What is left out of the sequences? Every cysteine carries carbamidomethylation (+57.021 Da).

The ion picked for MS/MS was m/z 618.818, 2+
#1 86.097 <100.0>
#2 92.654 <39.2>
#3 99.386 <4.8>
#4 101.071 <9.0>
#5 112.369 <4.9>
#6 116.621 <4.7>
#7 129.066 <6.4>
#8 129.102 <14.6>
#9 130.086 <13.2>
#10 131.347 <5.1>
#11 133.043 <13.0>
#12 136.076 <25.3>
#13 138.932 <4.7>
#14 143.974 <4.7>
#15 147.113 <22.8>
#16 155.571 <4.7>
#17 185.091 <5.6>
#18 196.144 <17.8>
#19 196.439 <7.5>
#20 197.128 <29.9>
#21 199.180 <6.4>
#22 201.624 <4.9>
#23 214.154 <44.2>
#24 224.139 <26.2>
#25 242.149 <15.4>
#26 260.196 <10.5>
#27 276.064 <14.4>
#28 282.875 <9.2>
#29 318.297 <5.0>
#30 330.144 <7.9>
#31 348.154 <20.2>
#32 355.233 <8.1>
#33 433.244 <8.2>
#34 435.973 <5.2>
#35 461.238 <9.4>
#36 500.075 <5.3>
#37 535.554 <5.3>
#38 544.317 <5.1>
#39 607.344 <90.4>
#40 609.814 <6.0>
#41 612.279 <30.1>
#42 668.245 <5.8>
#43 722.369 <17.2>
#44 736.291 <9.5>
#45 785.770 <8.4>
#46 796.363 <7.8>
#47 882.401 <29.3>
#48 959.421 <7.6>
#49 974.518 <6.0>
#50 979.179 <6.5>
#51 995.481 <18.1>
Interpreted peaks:
147.11: y1
260.20: y2
607.34: y5
722.37: y6
882.40: y7
995.48: y8
242.15: b2
355.23: b3
129.10: y1-H2O
130.09: y1-NH3
224.14: b2-H2O
612.28: b5-H2O
796.36: b7-H2O
959.42: b8-H2O
101.07: a1
214.15: a2
609.81: parent-H2O 2+
185.09: internal-PS
276.06: internal-CD
330.14: internal-PSY-H2O
348.15: internal-PSY
461.24: internal-PSYI
86.10: Imm-L/I
133.04: Imm-C(cam)
136.08: Imm-Y
Leading candidate: QLICDPSYIK
P(correct): 99%
Alternatives: n/a
Chemical formula: C55H89N13O17S | Monoisotopic mass: 1235.6220 Da | Cleavages seen: 6 of 9 | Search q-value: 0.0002 | Measured neutral mass: 1235.621 Da | Order taken from the database: Q1-L2, P6-Y8

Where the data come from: organism=Sparus aurata. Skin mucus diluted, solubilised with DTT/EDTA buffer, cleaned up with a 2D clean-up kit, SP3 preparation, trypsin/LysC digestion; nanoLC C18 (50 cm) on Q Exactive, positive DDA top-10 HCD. Recorded for this sample: material: skin mucus; treatment: hypoxia. Proteins were proteolysed with trypsin. Acquired on Q Exactive.